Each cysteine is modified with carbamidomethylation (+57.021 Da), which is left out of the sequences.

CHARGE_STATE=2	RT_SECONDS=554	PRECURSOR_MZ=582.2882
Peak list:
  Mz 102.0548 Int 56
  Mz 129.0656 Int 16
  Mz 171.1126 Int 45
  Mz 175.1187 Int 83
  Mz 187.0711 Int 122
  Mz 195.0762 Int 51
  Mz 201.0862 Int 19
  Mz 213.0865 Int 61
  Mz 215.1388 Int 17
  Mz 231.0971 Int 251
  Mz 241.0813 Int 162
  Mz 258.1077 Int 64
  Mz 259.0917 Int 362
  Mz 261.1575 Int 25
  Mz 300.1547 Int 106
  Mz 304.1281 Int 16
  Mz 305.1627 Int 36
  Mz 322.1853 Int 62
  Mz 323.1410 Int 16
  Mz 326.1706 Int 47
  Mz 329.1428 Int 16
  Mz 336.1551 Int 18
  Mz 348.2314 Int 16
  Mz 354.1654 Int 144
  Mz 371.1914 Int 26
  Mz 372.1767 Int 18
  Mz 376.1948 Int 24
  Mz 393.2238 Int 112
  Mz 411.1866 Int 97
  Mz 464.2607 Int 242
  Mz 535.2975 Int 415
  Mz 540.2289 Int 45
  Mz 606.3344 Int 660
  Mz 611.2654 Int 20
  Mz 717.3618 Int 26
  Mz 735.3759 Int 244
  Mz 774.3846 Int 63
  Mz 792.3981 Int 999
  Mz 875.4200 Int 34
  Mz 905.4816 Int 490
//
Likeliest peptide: EELGEAAAAFR
Probability correct: 0.99
Molecular formula: C50H78N14O18
Calculated mass: 1162.5619 Da
Precursor mass error: -0.0 ppm
Explained intensity: 94%
Backbone bonds with an ion: 9 of 10
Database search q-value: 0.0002
Observed mass: 1162.562 Da
Stretches of unproven order: none
Peak annotations:
y1: 175.12
y2: 322.19
y3: 393.22
y4: 464.26
y5: 535.30
y6: 606.33
y7: 735.38
y8: 792.40
y9: 905.48
b2: 259.09
b3: 372.18
y2-NH3: 305.16
y3-NH3: 376.19
y7-H2O: 717.36
y8-H2O: 774.38
b2-H2O: 241.08
b3-H2O: 354.17
b4-H2O: 411.19
b5-H2O: 540.23
b6-H2O: 611.27
a1: 102.05
a2: 231.10
internal-LG: 171.11
internal-GE: 187.07
internal-EA: 201.09
internal-GEA: 258.11
internal-ELG: 300.15
internal-GEAA: 329.14
internal-LGEA: 371.19

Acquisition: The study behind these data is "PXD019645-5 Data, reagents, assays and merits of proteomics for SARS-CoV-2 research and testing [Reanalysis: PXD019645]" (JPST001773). Proteolysis was carried out with trypsin. Instrument for these spectra: Orbitrap Fusion Lumos.